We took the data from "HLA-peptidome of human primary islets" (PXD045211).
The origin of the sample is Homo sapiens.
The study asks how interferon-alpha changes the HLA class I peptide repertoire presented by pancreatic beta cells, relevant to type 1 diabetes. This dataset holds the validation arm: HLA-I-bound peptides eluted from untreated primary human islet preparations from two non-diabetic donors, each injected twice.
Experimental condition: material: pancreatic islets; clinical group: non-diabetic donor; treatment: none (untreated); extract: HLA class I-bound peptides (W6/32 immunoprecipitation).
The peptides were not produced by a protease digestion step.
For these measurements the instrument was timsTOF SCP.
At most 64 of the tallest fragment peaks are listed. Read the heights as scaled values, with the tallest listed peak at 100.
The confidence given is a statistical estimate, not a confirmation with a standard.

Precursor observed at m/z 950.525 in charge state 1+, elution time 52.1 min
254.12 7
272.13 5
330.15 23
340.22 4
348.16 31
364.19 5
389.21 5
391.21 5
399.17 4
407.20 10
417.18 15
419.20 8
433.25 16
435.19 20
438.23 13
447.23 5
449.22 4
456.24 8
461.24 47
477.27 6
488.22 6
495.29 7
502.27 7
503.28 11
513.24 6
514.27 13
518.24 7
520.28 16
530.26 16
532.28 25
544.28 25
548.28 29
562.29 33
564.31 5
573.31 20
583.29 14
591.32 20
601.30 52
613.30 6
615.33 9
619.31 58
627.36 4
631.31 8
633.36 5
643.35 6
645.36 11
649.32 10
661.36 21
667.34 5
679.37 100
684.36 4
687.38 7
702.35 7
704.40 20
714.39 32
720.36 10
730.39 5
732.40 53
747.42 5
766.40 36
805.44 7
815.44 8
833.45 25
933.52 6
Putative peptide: ALSPSYLTV - 99%
Elemental formula: C44H71N9O14; Intensity explained: 61%; Backbone bonds with an ion: 6 of 8; Observed mass: 949.518 Da; Stretches of unproven order: A1-L2, P4-S5
Peak annotations:
254.12 7 ?
272.13 5 ?
330.15 23 internal PSY-H2O
340.22 4 ?
348.16 31 internal PSY
364.19 5 internal SYL
389.21 5 ?
391.21 5 ?
399.17 4 ?
407.20 10 ?
417.18 15 ?
419.20 8 ?
433.25 16 ?
435.19 20 internal SPSY
438.23 13 b(5)-H2O
447.23 5 ?
449.22 4 ?
456.24 8 b(5)
461.24 47 internal PSYL
477.27 6 y(4)-H2O
488.22 6 ?
495.29 7 ?
502.27 7 ?
503.28 11 ?
513.24 6 ?
514.27 13 ?
518.24 7 ?
520.28 16 ?
530.26 16 ?
532.28 25 ?
544.28 25 ?
548.28 29 ?
562.29 33 internal PSYLT
564.31 5 y(5)-H2O
573.31 20 ?
583.29 14 ?
591.32 20 a(6)
601.30 52 b(6)-H2O
613.30 6 ?
615.33 9 ?
619.31 58 b(6)
627.36 4 ?
631.31 8 ?
633.36 5 ?
643.35 6 ?
645.36 11 ?
649.32 10 ?
661.36 21 y(6)-H2O
667.34 5 ?
679.37 100 y(6)
684.36 4 ?
687.38 7 ?
702.35 7 ?
704.40 20 a(7)
714.39 32 b(7)-H2O
720.36 10 ?
730.39 5 ?
732.40 53 b(7)
747.42 5 ?
766.40 36 y(7)
805.44 7 a(8)
815.44 8 b(8)-H2O
833.45 25 b(8)
933.52 6 ?